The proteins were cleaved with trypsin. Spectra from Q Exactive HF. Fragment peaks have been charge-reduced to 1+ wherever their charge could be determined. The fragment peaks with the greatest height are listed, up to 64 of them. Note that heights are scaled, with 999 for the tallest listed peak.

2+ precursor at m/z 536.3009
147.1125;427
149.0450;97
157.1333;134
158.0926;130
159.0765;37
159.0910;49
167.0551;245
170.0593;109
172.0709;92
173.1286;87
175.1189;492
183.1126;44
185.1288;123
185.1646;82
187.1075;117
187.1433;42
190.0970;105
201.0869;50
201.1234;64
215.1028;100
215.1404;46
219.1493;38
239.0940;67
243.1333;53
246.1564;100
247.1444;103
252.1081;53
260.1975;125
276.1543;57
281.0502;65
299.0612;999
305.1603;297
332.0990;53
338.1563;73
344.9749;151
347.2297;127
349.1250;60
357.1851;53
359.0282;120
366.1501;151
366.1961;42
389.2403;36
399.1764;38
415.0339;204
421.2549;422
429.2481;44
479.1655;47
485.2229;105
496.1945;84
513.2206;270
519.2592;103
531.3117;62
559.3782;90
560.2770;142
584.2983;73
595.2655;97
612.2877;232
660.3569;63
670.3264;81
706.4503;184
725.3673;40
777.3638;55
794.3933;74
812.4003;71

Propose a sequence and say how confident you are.
NGGHFVISIK, probability 0.99

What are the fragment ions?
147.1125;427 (y1)
149.0450;97 (?)
157.1333;134 (?)
158.0926;130 (?)
159.0765;37 (?)
159.0910;49 (?)
167.0551;245 (?)
170.0593;109 (?)
172.0709;92 (b2)
173.1286;87 (?)
175.1189;492 (?)
183.1126;44 (?)
185.1288;123 (?)
185.1646;82 (?)
187.1075;117 (?)
187.1433;42 (?)
190.0970;105 (?)
201.0869;50 (?)
201.1234;64 (?)
215.1028;100 (?)
215.1404;46 (?)
219.1493;38 (?)
239.0940;67 (?)
243.1333;53 (?)
246.1564;100 (?)
247.1444;103 (?)
252.1081;53 (GGH internal)
260.1975;125 (y2)
276.1543;57 (?)
281.0502;65 (?)
299.0612;999 (?)
305.1603;297 (?)
332.0990;53 (?)
338.1563;73 (a4)
344.9749;151 (?)
347.2297;127 (y3)
349.1250;60 (b4-NH3)
357.1851;53 (?)
359.0282;120 (?)
366.1501;151 (b4)
366.1961;42 (?)
389.2403;36 (?)
399.1764;38 (GGHF internal)
415.0339;204 (?)
421.2549;422 (?)
429.2481;44 (?)
479.1655;47 (?)
485.2229;105 (a5)
496.1945;84 (b5-NH3)
513.2206;270 (b5)
519.2592;103 (?)
531.3117;62 (?)
559.3782;90 (y5)
560.2770;142 (?)
584.2983;73 (?)
595.2655;97 (b6-NH3)
612.2877;232 (b6)
660.3569;63 (?)
670.3264;81 (?)
706.4503;184 (y6)
725.3673;40 (b7)
777.3638;55 (?)
794.3933;74 (b8-H2O)
812.4003;71 (b8)

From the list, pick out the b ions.
b2, b4, b5, b6, b7 and b8.

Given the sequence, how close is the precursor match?
Expected m/z 536.3009; deviation 0.0 ppm.